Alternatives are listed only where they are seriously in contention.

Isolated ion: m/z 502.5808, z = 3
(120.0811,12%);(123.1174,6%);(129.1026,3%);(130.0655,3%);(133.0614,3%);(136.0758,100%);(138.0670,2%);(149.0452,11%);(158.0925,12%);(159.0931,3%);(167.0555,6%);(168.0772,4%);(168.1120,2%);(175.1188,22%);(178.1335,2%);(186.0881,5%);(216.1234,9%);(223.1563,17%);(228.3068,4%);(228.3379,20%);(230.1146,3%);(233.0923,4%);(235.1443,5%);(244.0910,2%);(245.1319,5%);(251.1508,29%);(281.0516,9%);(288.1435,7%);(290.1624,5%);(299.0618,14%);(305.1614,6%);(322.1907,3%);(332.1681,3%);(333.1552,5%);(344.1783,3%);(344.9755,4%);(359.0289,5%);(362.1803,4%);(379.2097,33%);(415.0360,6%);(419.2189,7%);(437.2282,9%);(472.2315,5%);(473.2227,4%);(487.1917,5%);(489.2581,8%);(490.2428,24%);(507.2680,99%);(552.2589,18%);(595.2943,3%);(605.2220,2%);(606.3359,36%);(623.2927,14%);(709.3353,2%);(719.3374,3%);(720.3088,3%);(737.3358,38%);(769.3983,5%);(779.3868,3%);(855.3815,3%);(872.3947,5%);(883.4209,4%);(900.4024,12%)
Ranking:
- HLWN[+0.9840]ANYVQGFR	very strong, 99%
Mods: deamidation on N4; Elemental formula: C70H96N20O18; Theoretical neutral mass: 1504.7211 Da; Precursor mass error: -0.4 ppm; Neutral mass: 1504.721 Da; Residues the ladder does not order: H1-L2
Assigned peaks:
120.0811,immonium F
136.0758,immonium Y
158.0925,y_1-17
159.0931,immonium W
175.1188,y_1
186.0881,internal AN
223.1563,a_2
251.1508,b_2
305.1614,y_2-17
322.1907,y_2
333.1552,internal QGF
362.1803,y_3-17
379.2097,y_3
419.2189,b_3-18
437.2282,b_3
487.1917,internal WN[+0.9840]AN
489.2581,y_4-18
490.2428,y_4-17
507.2680,y_4
552.2589,b_4
606.3359,y_5
623.2927,b_5
720.3088,b_6-17
737.3358,b_6
769.3983,y_6
900.4024,b_7

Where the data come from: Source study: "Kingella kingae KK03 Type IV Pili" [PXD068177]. The sample material stems from Kingella kingae PYKK081. Sample conditions: strain: KK03; genotype: wild type; material: purified type IV pili; medium: chocolate agar. Proteins were digested with trypsin. Instrument = Orbitrap Exploris 480.